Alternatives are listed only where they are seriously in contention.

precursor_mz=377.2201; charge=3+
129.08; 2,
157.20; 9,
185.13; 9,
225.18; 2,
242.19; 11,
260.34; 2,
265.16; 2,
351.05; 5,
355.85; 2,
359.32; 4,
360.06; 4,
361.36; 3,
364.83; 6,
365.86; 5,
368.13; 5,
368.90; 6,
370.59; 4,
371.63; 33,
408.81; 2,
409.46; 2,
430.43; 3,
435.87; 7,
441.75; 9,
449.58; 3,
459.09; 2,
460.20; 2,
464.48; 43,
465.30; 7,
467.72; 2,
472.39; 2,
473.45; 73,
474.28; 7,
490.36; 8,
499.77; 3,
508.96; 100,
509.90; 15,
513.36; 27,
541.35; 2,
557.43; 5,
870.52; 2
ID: LAEKEEAVLK, probability 0.99
Modifications: none
Formula: C50H88N12O17
Error: -0.5 ppm
Bond coverage: 6 of 9
Neutral mass: 1128.638 Da
Matched peaks: 508.96 is y9 2+ | 473.45 is y8 2+ | 464.48 is y8-H2O 2+ | 371.63 is parent-H2O 3+ | 242.19 is y2-H2O | 185.13 is b2 | 157.20 is a2 | 435.87 is b8 2+ | 359.32 is y3 | 430.43 is y4 | 408.81 is y7 2+ | 541.35 is y5-H2O | 129.08 is y1-H2O | 870.52 is b8

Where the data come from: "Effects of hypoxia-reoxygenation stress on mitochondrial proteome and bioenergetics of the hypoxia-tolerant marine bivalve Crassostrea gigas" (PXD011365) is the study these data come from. Sample source (organism): Magallana gigas. Recorded for this sample: material: gill mitochondria; extract: phosphoprotein-enriched mitochondrial proteins. Protein digestion was performed with trypsin. The technique used to fragment the peptides was CID. Fragment masses are of low resolution, good to about 0.5 m/z.